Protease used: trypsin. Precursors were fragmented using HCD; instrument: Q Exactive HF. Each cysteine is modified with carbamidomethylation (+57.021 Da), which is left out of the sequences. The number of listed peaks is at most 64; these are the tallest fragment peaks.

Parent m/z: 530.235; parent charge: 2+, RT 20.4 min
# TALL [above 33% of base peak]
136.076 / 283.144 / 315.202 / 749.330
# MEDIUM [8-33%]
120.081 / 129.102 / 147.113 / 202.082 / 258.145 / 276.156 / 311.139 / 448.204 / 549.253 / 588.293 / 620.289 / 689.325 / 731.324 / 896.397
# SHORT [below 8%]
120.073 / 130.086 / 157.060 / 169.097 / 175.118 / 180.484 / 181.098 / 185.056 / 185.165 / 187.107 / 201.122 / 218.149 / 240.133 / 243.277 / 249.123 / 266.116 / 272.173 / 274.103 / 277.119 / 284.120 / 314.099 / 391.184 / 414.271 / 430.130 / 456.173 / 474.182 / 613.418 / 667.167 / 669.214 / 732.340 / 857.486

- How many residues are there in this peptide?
  9 amino acid residues.

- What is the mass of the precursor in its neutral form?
  By the relation M = (m/z − 1.00728) × 2, M is 1058.455 Da.

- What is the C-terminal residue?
  K = lysine.

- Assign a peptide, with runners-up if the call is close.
  YFEATGDEK (confident, 99%)

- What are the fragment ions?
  [(120.081, "immonium F"), (129.102, "y1-H2O"), (130.086, "y1-NH3"), (136.076, "immonium Y"), (147.113, "y1"), (249.123, "int. FE-CO"), (258.145, "y2-H2O"), (274.103, "int. TGD"), (276.156, "y2"), (277.119, "int. FE"), (283.144, "a2"), (311.139, "b2"), (391.184, "y3"), (448.204, "y4"), (549.253, "y5"), (620.289, "y6"), (731.324, "y7-H2O"), (749.330, "y7"), (896.397, "y8")]